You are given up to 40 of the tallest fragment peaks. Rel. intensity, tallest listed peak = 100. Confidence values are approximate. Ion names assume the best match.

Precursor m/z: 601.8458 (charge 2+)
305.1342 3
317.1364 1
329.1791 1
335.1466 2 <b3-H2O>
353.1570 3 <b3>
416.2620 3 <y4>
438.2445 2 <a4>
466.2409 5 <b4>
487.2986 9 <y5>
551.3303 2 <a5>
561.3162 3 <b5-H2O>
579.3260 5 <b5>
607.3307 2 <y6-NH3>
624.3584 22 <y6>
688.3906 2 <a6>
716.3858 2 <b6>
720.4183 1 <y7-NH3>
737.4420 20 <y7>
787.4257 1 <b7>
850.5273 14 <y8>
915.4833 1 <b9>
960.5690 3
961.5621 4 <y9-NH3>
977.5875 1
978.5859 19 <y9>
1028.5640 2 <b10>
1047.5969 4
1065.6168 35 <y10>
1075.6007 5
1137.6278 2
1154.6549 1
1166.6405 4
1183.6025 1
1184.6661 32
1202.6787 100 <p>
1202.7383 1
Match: HSQLLHAGAIR
Est. probability: 99%
Other possibilities: -
Mods: none | Molecular formula: C52H87N19O14 | Calculated mass: 1201.6680 Da | Matched intensity: 81% | Backbone bonds with an ion: 9 of 10 | Residues whose order the peaks leave open: G8-A9

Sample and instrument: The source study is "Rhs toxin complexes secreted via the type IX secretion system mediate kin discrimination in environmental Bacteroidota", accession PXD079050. The material is from Chryseobacterium nematophagum. Conditions of this sample: material: culture supernatant (secreted proteins); time: overnight culture; extract: TCA precipitation. Cleaved with trypsin. The mass spectrometer was timsTOF HT.